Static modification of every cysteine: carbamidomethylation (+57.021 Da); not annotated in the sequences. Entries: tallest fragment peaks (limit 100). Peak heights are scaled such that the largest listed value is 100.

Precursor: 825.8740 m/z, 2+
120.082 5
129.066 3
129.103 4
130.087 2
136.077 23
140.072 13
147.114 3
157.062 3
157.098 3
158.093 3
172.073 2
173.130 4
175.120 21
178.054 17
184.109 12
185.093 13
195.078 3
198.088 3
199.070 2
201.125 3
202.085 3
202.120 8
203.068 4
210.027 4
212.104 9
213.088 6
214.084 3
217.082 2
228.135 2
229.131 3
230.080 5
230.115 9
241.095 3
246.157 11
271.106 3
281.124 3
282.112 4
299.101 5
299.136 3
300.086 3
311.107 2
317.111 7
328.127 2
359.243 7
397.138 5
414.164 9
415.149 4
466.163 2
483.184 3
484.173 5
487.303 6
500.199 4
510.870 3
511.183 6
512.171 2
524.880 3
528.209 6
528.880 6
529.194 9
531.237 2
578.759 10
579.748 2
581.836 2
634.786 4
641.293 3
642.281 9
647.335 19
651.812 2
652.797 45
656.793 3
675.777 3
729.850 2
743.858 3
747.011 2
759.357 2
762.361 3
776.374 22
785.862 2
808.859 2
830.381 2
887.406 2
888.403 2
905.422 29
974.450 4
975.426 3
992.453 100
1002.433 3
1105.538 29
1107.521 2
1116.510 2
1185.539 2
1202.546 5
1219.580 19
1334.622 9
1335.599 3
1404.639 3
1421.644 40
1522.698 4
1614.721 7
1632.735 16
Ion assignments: 175.120 y1, 246.157 y2, 359.243 y3, 487.303 y4, 647.335 y5, 776.374 y6, 905.422 y7, 992.453 y8, 1105.538 y9, 1219.580 y10, 1334.622 y11, 1421.644 y12, 1522.698 y13, 230.115 b2, 158.093 y1-NH3, 229.131 y2-NH3, 759.357 y6-NH3, 887.406 y7-H2O, 888.403 y7-NH3, 974.450 y8-H2O, 975.426 y8-NH3, 1202.546 y10-NH3, 212.104 b2-H2O, 213.088 b2-NH3, 299.136 b3-H2O, 414.164 b4-H2O, 415.149 b4-NH3, 528.209 b5-H2O, 529.194 b5-NH3, 641.293 b6-H2O, 642.281 b6-NH3, 202.120 a2, 173.130 int. LS-CO, 201.125 int. LS, 202.085 int. DN-CO, 203.068 int. SD, 217.082 int. SE, 228.135 int. NL, 230.080 int. DN, 299.101 int. SDN-H2O, 317.111 int. SDN
Best candidate: QTSDNLSEECQLAR, 99%
Modified residues: only the fixed ones
Chemical formula: C64H107N21O28S
Error: +1.2 ppm
Matched intensity: 60%
Precursor neutral mass: 1649.733 Da
Residues the ladder does not order: none

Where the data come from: The sample was obtained from Homo sapiens. Conditions of this sample: strain: Jurkat clone E6-1; material: cells; medium: RPMI-1640 with 10% FBS. Proteins were subjected to digestion with trypsin. Acquired on Q Exactive. Fragment peaks have been charge-reduced to 1+ wherever their charge could be determined.